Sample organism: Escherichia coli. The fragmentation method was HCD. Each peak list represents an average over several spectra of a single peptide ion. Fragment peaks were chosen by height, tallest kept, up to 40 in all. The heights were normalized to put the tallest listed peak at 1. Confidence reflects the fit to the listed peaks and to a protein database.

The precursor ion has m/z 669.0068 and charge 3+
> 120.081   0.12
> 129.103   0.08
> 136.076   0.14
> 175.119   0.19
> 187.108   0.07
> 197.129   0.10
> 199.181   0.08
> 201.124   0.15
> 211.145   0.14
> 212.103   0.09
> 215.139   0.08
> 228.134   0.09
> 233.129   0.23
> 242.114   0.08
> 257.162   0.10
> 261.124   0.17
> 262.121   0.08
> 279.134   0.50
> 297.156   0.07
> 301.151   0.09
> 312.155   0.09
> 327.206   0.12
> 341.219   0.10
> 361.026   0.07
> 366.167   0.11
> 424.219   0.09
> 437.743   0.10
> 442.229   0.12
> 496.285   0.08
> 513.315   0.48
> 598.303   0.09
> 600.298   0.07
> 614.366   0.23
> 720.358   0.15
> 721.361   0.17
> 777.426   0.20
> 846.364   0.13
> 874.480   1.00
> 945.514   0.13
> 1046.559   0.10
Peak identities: 136.076 is Y immonium | 175.119 is y1 | 187.108 is b2 | 197.129 is internal-IT-H2O | 215.139 is internal-IT | 228.134 is internal-NL | 233.129 is internal-PY-CO | 257.162 is y5^2+ | 261.124 is internal-PY | 301.151 is b3 | 437.743 is y8^2+ | 496.285 is y5-NH3 | 513.315 is y5 | 600.298 is b6 | 614.366 is y6 | 777.426 is y7 | 846.364 is b8 | 874.480 is y8 | 945.514 is y9 | 1046.559 is y10
Putative IDs:
* VSNLDAMDITAPYTPGALR (near certain, 99%)
Monoisotopic mass: 2003.9986 Da; Intensity explained: 60%; Bonds covered: 11 of 18; Residues the ladder does not order: V1-S2, L4-A6, M7-D8, P15-L18